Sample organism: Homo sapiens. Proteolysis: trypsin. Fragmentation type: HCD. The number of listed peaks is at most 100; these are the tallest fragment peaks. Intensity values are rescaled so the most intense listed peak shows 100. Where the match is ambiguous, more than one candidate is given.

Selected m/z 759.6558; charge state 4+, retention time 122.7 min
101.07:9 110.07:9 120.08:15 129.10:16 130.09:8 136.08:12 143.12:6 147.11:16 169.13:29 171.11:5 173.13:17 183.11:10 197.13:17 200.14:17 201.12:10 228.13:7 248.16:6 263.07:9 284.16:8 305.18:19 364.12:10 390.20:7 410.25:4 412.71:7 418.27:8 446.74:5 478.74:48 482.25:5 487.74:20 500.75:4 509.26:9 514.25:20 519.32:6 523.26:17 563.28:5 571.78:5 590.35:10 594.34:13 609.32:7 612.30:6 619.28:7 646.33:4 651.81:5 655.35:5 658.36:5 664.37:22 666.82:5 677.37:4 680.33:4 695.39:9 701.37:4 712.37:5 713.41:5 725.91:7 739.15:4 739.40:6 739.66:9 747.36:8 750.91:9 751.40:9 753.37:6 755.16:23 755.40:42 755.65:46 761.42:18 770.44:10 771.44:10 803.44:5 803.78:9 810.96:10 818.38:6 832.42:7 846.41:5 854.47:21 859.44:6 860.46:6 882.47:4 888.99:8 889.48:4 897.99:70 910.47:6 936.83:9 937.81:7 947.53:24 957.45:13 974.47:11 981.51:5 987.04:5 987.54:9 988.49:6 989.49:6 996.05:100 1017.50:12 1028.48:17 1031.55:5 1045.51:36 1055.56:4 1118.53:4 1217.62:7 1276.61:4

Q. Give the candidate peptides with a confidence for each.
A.
#1 QVQRVTM[Oxidation]DAPVSSVALRQSGGYVATIGTK (prob. 99%)

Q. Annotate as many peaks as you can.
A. 101.07 -> a1; 129.10 -> y1-H2O; 130.09 -> y1-NH3; 136.08 -> imm(Y); 143.12 -> internal-VA-CO; 147.11 -> y1; 169.13 -> internal-PV-CO; 171.11 -> internal-VA; 197.13 -> internal-PV; 200.14 -> a2; 201.12 -> y4-NH3++; 228.13 -> b2; 248.16 -> y2; 263.07 -> internal-M[Oxidation]D; 284.16 -> internal-PVS; 305.18 -> y3; 364.12 -> internal-TM[Oxidation]D; 418.27 -> y4; 478.74 -> b8-H2O++; 487.74 -> b8++; 514.25 -> b9-H2O++; 519.32 -> y5; 523.26 -> b9++; 563.28 -> b10-NH3++; 571.78 -> b10++; 590.35 -> y6; 594.34 -> b5-NH3; 664.37 -> y20+++; 695.39 -> b6-NH3; 725.91 -> y14++; 755.16 -> p-H2O++++; 755.40 -> p-NH3++++; 755.65 -> p-NH3++++ isotope; 761.42 -> y15++; 810.96 -> y16++; 854.47 -> y17++; 859.44 -> b7; 888.99 -> y18-H2O++; 889.48 -> y18-NH3++; 897.99 -> y18++; 910.47 -> b8-CH4SO; 936.83 -> y27+++; 947.53 -> y19++; 957.45 -> b8-NH3; 974.47 -> b8; 981.51 -> b9-CH4SO; 987.04 -> y20-H2O++; 987.54 -> y20-NH3++; 996.05 -> y20++; 1028.48 -> b9-NH3; 1045.51 -> b9

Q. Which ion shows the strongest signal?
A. The ion y20++ accounts for m/z 996.05: the last 20 residues (PVSSVALRQSGGYVATIGTK), charge 2+.

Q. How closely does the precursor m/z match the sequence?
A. The mass error is +2.3 ppm, as the calculated m/z is 759.6540.

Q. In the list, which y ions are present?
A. y1, y2, y3, y4, y5, y6, y14, y15, y16, y17, y18, y19, y20 and y27.

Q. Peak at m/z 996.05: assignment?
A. m/z 996.05: y20++, the last 20 residues (PVSSVALRQSGGYVATIGTK), charge 2+.